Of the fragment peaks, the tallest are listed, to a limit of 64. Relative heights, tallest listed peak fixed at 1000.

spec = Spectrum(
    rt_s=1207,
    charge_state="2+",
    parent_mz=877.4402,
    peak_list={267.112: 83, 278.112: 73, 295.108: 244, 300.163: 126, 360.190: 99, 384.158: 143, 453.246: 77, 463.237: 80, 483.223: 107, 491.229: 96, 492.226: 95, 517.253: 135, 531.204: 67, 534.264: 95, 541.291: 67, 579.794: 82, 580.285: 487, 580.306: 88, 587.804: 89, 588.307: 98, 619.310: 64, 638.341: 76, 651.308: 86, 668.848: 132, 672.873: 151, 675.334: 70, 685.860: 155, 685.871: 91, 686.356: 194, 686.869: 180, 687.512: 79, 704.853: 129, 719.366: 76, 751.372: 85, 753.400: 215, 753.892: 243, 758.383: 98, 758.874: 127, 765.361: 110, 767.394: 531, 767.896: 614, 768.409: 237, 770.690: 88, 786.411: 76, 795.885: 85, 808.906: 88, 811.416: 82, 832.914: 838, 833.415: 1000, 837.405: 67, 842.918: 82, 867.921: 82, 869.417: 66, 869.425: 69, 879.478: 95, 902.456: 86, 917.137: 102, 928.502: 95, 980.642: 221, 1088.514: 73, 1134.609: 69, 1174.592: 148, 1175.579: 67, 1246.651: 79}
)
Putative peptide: KGNYAERVGAGAPVYMA
Conf.: 0.99
Other possibilities: none
Precursor error: +2.3 ppm
Bond coverage: 9 of 16
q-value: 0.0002
Order not fixed by the main ion series: K1-N3, E6-G11
Ion assignments: 833.415 is b_16(2+)+i, 832.914 is b_16(2+), 767.896 is b_15(2+)+i, 767.394 is b_15(2+), 580.285 is y_5, 686.356 is b_14(2+)+i, 685.860 is b_14(2+), 1174.592 is b_12, 384.158 is y_3, 758.874 is b_15-NH3(2+), 300.163 is b_3, 483.223 is y_4, 360.190 is PVY internal, 588.307 is b_12(2+)+i, 758.383 is b_15-H2O(2+), 491.229 is PVYM internal, 534.264 is b_5, 587.804 is b_12(2+), 651.308 is y_6, 463.237 is b_4

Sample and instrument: The origin of the sample is Mus musculus. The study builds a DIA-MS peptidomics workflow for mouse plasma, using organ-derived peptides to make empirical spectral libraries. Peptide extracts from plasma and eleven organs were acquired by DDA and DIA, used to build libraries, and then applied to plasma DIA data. Experimental condition: material: kidney; extract: endogenous peptide extract. Enzyme: none (no digestion step). Acquisition instrument: timsTOF HT.